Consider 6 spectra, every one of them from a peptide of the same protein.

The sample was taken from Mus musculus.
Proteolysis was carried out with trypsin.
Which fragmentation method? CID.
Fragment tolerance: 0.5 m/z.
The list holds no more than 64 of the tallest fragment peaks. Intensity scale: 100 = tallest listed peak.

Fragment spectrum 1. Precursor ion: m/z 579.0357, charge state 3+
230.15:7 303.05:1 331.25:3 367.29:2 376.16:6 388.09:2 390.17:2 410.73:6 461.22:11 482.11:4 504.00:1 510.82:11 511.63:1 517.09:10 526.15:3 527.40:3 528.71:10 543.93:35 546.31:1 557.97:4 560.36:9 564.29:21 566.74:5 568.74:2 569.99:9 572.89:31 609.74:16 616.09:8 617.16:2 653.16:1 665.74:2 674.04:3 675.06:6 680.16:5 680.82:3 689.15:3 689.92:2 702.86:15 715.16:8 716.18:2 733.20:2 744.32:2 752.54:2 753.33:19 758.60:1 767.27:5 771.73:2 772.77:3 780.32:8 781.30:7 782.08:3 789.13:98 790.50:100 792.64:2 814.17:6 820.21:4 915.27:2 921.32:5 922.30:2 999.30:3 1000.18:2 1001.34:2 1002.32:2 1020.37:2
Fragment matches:
- y1, 376.16
- y3++, 410.73
- y4++, 461.22
- y5++, 510.82
- b3, 517.09
- y6++, 560.36
- precursor-H2O+++, 572.89
- y7++, 609.74
- b4, 616.09
- b4 isotope, 617.16
- b9++, 680.16
- y9++, 702.86
- b5, 715.16
- b5 isotope, 716.18
- b6, 814.17
- y3, 820.21
- y4, 921.32
- y4 isotope, 922.30
Best match: (tmt)-TGEVVVTSK(tmt)K(tmt), probability 0.99

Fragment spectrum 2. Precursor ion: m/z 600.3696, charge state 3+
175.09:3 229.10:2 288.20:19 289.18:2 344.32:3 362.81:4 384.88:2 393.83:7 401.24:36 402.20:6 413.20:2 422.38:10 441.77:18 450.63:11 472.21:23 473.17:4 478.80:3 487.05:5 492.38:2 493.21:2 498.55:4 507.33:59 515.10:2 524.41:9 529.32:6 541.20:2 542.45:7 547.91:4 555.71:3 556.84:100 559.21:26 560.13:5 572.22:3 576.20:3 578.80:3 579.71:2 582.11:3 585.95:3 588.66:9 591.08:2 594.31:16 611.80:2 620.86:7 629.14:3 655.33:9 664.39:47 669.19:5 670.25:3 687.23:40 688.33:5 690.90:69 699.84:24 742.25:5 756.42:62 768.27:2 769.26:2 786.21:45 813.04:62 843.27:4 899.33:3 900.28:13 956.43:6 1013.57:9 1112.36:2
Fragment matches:
- y1, 175.09
- y2, 288.20
- y7++, 393.83
- y3, 401.24
- y3 isotope, 402.20
- b6++, 422.38
- b7++ or y8++, 450.63
- y4, 472.21
- y4 isotope, 473.17
- y9++, 478.80
- b8++, 507.33
- b3-H2O, 524.41
- y10++, 529.32
- y5-H2O, 541.20
- b9++, 556.84
- y5, 559.21
- y5 isotope, 560.13
- y11++, 585.95
- precursor-H2O+++, 594.31
- b11-H2O++, 655.33
- b11++, 664.39
- y6, 687.23
- y6 isotope, 688.33
- b12-H2O++, 690.90
- b12++, 699.84
- b5, 742.25
- b13++, 756.42
- y7, 786.21
- b14++, 813.04
- b6, 843.27
- y8, 899.33
- b7, 900.28
- y9, 956.43
- b8, 1013.57
Best match: (tmt)-QIASLTGLVQSALLR, probability 0.99

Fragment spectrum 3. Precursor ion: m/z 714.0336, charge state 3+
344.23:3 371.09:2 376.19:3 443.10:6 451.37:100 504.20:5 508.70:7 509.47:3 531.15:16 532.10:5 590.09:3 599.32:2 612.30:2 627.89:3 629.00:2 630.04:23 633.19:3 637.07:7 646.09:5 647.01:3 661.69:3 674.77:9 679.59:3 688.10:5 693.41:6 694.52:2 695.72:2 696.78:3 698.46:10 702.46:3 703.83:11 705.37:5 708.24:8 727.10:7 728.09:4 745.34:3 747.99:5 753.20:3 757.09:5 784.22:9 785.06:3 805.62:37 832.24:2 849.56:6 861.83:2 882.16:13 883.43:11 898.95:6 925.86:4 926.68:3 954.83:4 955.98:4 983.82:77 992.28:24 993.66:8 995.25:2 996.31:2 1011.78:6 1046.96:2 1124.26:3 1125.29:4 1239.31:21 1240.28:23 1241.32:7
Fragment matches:
- b2, 443.10
- y7++, 451.37
- y8++, 508.70
- y4, 531.15
- y4 isotope, 532.10
- b3, 590.09
- y10++, 630.04
- y5, 646.09
- y5 isotope, 647.01
- precursor-H2O+++, 708.24
- b4, 753.20
- y6-H2O, 784.22
- y6-H2O isotope, 785.06
- b11++, 805.62
- b12++, 861.83
- b5, 882.16
- y14++, 898.95
- b13++, 925.86
- b14++, 983.82
- b6, 995.25
- b6 isotope, 996.31
- b7, 1124.26
- b8, 1239.31
Best match: (tmt)-NVFYELEDVRDIQDR, probability 0.99

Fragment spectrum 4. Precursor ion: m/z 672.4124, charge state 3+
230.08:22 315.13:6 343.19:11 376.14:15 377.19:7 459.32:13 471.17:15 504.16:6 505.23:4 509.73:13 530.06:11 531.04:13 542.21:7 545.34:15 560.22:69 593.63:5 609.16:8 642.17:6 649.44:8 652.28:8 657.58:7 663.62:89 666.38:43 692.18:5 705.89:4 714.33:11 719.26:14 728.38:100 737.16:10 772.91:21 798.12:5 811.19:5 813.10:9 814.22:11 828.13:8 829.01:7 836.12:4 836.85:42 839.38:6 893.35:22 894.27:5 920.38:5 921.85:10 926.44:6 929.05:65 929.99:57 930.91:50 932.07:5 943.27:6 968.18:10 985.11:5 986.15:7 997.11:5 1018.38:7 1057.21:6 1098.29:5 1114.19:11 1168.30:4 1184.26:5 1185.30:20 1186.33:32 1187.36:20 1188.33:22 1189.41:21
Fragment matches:
- a1, 315.13
- b1, 343.19
- y1, 376.14
- y4++, 459.32
- b2, 471.17
- y5++ or y10-H2O+++, 509.73
- y6++, 545.34
- y3, 560.22
- y7++, 609.16
- b4-H2O, 652.28
- precursor-H2O+++, 666.38
- b9-H2O++, 719.26
- b9++, 728.38
- y9++, 737.16
- y10++, 772.91
- y11++, 836.85
- b6, 926.44
- y5, 1018.38
Best match: (tmt)-IQAQQQATK(tmt)PSK(tmt), probability 0.99

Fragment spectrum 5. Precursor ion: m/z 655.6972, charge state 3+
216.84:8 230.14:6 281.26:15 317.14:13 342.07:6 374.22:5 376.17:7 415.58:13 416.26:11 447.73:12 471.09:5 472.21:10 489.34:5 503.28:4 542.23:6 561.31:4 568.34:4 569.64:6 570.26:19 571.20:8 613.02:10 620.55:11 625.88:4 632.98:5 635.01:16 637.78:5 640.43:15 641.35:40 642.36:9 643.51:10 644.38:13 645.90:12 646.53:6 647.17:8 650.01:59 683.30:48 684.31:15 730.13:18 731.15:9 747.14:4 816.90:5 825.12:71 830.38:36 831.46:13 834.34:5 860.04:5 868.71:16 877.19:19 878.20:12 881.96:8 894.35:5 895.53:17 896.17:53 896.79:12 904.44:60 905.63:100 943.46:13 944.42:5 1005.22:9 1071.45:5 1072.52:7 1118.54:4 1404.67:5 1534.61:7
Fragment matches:
- y3++, 216.84
- y4++, 281.26
- b1, 317.14
- y6++, 374.22
- y7++, 447.73
- b3, 471.09
- b7++, 472.21
- a4, 542.23
- y4, 561.31
- y9++, 568.34
- b4, 570.26
- b4 isotope, 571.20
- b5, 683.30
- b5 isotope, 684.31
- y6, 747.14
- y14++, 825.12
- b6, 830.38
- b6 isotope, 831.46
- y7, 894.35
- b14++, 896.17
- b7, 943.46
- b7 isotope, 944.42
- b8, 1071.45
- y9-NH3, 1118.54
- b11, 1404.67
- y13-NH3, 1534.61
Best match: (tmt)-SPGVLFLQFGEETRR, probability 0.99

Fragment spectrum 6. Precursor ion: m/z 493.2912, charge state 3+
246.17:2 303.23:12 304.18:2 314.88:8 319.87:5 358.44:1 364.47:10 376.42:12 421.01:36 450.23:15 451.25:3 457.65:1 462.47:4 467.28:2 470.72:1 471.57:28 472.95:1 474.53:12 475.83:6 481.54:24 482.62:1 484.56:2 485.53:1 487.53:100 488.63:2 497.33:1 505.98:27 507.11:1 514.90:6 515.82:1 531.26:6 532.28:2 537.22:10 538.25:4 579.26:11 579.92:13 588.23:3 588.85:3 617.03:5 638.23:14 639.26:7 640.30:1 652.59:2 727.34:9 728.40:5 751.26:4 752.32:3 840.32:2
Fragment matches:
- y2, 246.17
- y3 or a1, 303.23
- b5++, 364.47
- y7++, 376.42
- b6++, 421.01
- y4, 450.23
- y4 isotope, 451.25
- b7++, 471.57
- y9++, 474.53
- precursor-H2O+++, 487.53
- b8-H2O++, 505.98
- b8++, 514.90
- b3, 531.26
- b3 isotope, 532.28
- y5, 537.22
- y5 isotope, 538.25
- b9-H2O++, 579.26
- b9++, 588.23
- b10++, 617.03
- y6, 638.23
- y6 isotope, 639.26
- b5, 727.34
- b5 isotope, 728.40
- y7, 751.26
Best match: (tmt)-TSIPVLTSFGAR, probability 0.99

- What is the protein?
  SRC kinase signaling inhibitor 1 (Srcin1, Q9QWI6).

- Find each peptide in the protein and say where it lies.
  SPGVLFLQFGEETRR (247-261), NVFYELEDVRDIQDR (306-320), QIASLTGLVQSALLR (642-656), TGEVVVTSKK (1091-1100), IQAQQQATKPSK (1201-1212), TSIPVLTSFGAR (1233-1244).

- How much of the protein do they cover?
  79 of 1250 amino acid residues (6%).